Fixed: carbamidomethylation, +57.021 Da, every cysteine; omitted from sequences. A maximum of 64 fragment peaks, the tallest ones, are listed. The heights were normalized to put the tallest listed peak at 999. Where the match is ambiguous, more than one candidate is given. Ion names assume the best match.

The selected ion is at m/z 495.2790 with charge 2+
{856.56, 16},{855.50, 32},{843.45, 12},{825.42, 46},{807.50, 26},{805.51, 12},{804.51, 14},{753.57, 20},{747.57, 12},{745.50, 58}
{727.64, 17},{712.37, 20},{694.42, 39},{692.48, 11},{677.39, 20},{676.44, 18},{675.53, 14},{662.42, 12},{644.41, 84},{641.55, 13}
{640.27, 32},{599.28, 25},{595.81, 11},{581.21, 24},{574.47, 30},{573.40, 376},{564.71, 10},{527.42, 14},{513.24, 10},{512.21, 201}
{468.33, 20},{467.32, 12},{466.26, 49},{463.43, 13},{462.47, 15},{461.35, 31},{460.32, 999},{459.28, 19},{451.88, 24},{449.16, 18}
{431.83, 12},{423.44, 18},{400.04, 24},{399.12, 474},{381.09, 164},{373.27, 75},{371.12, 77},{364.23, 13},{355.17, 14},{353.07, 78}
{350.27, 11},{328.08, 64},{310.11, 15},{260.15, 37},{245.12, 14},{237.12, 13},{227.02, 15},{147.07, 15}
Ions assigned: {"260.15": "y2", "373.27": "y3", "460.32": "y4", "573.40": "y5", "644.41": "y6", "745.50": "y7", "328.08": "b3-H2O", "399.12": "b4-H2O", "512.21": "b5-H2O", "599.28": "b6-H2O", "712.37": "b7-H2O", "825.42": "b8-H2O", "400.04": "b4-H2O iso1", "461.35": "y4 iso1", "513.24": "b5-H2O iso1", "574.47": "y5 iso1"}
Proposed peptide: EDTAISLLK (confidence 0.99)
Molecular formula: C43H76N10O16 | Calculated mass: 988.5441 Da | Precursor error: -0.6 ppm | Cleavages seen: 6 of 8 | Protein: Transcription termination/antitermination protein NusG (nusG, Q5ZZQ0) | Protein's organism: Mesomycoplasma hyopneumoniae | Order not shown by the fragments: E1-D2, L8-K9

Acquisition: The study's record names Mesomycoplasma hyopneumoniae 232 and Mycoplasma feriruminatoris. Washed cell pellets lysed in urea or SDS (FASP) buffer, reduced, alkylated, digested with Lys-C then trypsin, C18 desalted; nanoLC C18 120 min gradient on LTQ-Orbitrap Velos Pro, positive DDA top-20 CID. Conditions of this sample: strain: 232; material: cells; medium: Hayflick medium without glucose with 0.5% sodium pyruvate; time: 48 h growth. Proteins were subjected to digestion with trypsin. Spectra were acquired by CID fragmentation; the instrument was LTQ Orbitrap Velos. Fragment tolerance: 0.5 m/z.